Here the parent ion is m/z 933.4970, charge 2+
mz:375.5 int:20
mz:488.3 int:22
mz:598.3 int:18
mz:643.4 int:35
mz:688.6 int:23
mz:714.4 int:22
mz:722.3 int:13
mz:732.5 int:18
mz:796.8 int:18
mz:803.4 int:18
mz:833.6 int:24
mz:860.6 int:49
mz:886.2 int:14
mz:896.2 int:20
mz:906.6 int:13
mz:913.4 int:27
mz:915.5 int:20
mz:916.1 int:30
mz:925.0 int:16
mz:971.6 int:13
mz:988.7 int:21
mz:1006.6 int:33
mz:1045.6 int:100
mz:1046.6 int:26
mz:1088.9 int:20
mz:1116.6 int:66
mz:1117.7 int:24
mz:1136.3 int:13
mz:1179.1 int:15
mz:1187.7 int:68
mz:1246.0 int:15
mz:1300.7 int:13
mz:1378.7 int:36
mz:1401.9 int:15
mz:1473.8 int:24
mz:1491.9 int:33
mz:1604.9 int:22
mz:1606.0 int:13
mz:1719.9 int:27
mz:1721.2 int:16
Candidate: SLTYTIAAGQN(+0.98)GTVIIDK (90%)
PTMs: deamidation on N11 | Elemental formula: C82H136N20O29 | Theoretical neutral mass: 1864.9782 Da | Mass error: +0.7 ppm | Matched intensity: 67% | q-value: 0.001
Annotation:
488.3	y4
688.6	y6
732.5	b7-H2O
803.4	b8-H2O
833.6	y16++
860.6	y8
971.6	y9-NH3
988.7	y9
1006.6	b10
1045.6	y10
1046.6	y10 isotope
1116.6	y11
1117.7	y11 isotope
1187.7	y12
1300.7	y13
1378.7	b14
1401.9	y14
1473.8	b15-H2O
1491.9	b15
1604.9	b16
1606.0	b16 isotope
1719.9	b17

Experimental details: Organisms in this study: Bathymodiolus thermophilus and Bathymodiolus azoricus. Sample details: material: gill tissue. Protease for the digest: trypsin. Fragment masses are of low resolution, good to about 0.5 m/z.